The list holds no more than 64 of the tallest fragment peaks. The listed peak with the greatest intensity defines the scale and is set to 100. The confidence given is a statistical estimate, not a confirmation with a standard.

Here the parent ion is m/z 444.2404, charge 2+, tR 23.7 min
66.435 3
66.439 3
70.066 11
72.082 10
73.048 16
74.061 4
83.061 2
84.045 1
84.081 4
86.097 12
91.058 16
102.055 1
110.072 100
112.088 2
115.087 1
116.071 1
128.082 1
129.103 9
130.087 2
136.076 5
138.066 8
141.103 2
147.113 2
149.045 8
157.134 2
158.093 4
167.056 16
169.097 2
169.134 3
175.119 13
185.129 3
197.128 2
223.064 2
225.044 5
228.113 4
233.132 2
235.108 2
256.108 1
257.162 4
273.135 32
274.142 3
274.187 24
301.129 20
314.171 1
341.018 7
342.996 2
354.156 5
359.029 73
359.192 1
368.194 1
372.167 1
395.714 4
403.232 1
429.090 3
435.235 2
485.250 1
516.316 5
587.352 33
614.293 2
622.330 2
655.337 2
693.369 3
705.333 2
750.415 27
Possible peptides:
1. HYALEVR: 99%
Molecular formula: C40H62N12O11; Share of listed intensity explained: 57%; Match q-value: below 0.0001; Neutral mass: 886.466 Da; Residues whose order the peaks leave open: none
Ions assigned: y(1) 175.12; y(2) 274.19; y(3) 403.23; y(4) 516.32; y(5) 587.35; y(6) 750.42; b(2) 301.13; b(3) 372.17; b(4) 485.25; b(5) 614.29; y(1)-17 158.09; y(2)-17 257.16; b(3)-18 354.16; a(2) 273.14; prec-18^2 435.24; int AL-28 157.13; int AL 185.13; int YA 235.11; int ALE 314.17; V immonium 72.08; E-18 immonium 84.05; L/I immonium 86.10; E immonium 102.06; H immonium 110.07; R-17 immonium 112.09; Y immonium 136.08

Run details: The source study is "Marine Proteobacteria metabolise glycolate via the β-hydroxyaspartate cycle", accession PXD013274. Sample from Paracoccus denitrificans PD1222. Experimental condition: strain: PD1222; material: cells; time: mid-exponential phase; extract: SDS lysate, tryptic peptides (SP3). Cleaved with trypsin. Instrument used: Q Exactive.